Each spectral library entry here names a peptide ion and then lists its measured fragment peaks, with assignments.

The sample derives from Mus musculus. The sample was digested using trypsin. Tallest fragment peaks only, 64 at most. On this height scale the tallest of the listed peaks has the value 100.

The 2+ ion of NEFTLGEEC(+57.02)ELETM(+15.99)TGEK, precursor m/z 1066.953
120.0807	27	F immonium
215.1406	4	TL internal
216.0984	26	a2
226.0829	9	b2-H2O
231.1147	6	FT-H2O internal
244.0931	100	b2
249.1225	19	FT internal
333.1769	12	y3
344.1981	6	?
360.1578	6	EFT-H2O internal
373.1519	4	b3-H2O
378.1686	7	EFT internal
388.1544	4	?
391.1616	64	b3
406.1636	4	?
434.2249	15	y4
447.1893	6	?
457.1757	7	?
473.2422	6	?
474.1984	51	b4-H2O
475.1947	11	?
492.2082	43	b4
514.1885	4	?
559.2916	6	?
560.2866	4	?
577.2986	4	a5
581.2597	14	y5
587.2835	15	b5-H2O
588.2776	6	?
605.2928	6	b5
618.3121	7	y6-CH4SO
662.3207	7	b6
682.3080	28	y6
736.3073	4	y12++
747.3453	4	?
774.3365	4	b7-NH3
791.3548	4	b7
811.3538	22	y7
821.3602	5	y14++
924.4373	17	y8
989.4573	4	?
1053.4810	11	y9
1149.5026	6	y10-CH4SO
1213.5070	26	y10
1278.5471	11	y11-CH4SO
1324.5267	5	y11-H2O
1342.5544	28	y11
1407.5696	8	?
1446.5974	6	?
1453.5480	5	?
1464.6121	36	y13-CH4SO
1466.5735	5	?
1471.5897	20	y12
1510.5924	11	y13-H2O
1511.6149	10	?
1528.6151	87	y13
1530.5833	7	?
1577.6929	9	y14-CH4SO
1578.7018	10	y14-CH4SO isotope
1641.6932	32	y14
1678.7379	10	y15-CH4SO
1742.7467	19	y15
1743.7412	23	y15 isotope
1890.7517	5	?
Posterior probability: 99%

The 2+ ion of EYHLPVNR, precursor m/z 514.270
100.3395	2	?
110.0707	26	H immonium
128.2083	2	?
129.1021	3	?
136.0751	6	Y immonium
138.0656	2	?
138.4679	2	?
140.9074	2	?
145.0964	8	?
159.0911	4	?
170.4807	1	?
173.0915	15	?
175.1183	8	y1
218.8592	2	?
223.1542	12	HL-CO internal
247.1080	3	?
251.1490	12	HL internal
251.8399	2	?
254.8152	2	?
265.1171	17	a2
272.1355	4	?
275.1013	2	b2-H2O
276.0655	3	?
291.8999	2	?
300.9129	2	?
301.1301	5	YH internal
323.9109	3	?
359.6033	3	?
359.7080	2	?
368.2149	28	y6++
379.1838	3	?
384.1669	5	?
388.2325	3	y3
412.1603	24	b3-H2O
413.9137	2	?
414.2129	3	YHL internal
421.1926	2	?
430.1165	2	?
430.1708	42	b3
449.7471	4	y7++
450.2480	4	y7++ isotope
450.3389	2	?
468.2554	6	y4-NH3
477.6512	2	?
482.3043	7	?
485.2815	100	y4
496.7548	4	?
497.2485	3	?
505.2627	7	prec-H2O++
525.2450	4	b4-H2O
528.8084	2	?
543.2515	4	b4
597.3316	6	?
598.3641	41	y5
619.7817	2	?
652.4717	2	?
658.8916	2	?
686.9380	2	?
699.3146	2	?
735.4221	14	y6
736.4164	6	?
757.3584	15	?
808.0733	2	?
856.4278	6	?
Posterior probability: 99%